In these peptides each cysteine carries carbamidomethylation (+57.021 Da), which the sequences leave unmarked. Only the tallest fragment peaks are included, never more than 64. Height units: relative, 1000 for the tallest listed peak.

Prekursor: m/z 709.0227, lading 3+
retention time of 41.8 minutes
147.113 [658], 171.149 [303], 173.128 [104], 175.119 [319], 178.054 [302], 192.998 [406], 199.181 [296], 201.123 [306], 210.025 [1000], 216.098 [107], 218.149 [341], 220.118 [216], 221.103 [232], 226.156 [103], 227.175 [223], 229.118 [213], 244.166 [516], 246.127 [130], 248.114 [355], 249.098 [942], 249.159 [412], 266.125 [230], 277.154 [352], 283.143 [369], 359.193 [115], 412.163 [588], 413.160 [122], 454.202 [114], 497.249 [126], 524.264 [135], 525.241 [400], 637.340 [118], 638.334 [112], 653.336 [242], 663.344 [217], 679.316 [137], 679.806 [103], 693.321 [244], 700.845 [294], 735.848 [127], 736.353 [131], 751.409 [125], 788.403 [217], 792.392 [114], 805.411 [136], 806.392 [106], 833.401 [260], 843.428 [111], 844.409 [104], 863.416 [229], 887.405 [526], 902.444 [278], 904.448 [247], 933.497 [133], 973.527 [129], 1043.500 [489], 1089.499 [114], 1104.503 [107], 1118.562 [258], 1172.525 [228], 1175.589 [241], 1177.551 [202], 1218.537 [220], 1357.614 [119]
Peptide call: QHYIIINAEGVGHSQEMAK
Confidence: 99%
Next best: none close
Modifications: none
Molecular formula: C92H145N27O29S
Calculated mass: 2124.0422 Da
Share of listed intensity explained: 39%
Backbone bonds with an ion: 10 of 18
Precursor neutral mass: 2124.046 Da
Residues the ladder does not order: Q1-H2, Y3-I4, N7-A8, G10-V11, G12-H13, S14-M17
Fragment matches: 147.113 y1, 201.123 y2-NH3, 218.149 y2, 248.114 b2-H2O, 249.098 b2-NH3, 266.125 b2, 412.163 b3-NH3, 524.264 b4-H2O, 525.241 b4-NH3, 637.340 b5-H2O, 638.334 b5-NH3, 679.316 y13^2, 693.321 y6, 735.848 y14^2, 736.353 y14^2+i, 751.409 b6-NH3, 792.392 y15^2, 887.405 y8, 1043.500 y10, 1172.525 y11, 1357.614 y13

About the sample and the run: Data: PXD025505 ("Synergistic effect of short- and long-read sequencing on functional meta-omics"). Digestion of the proteins employed trypsin. Instrument used: Q Exactive HF.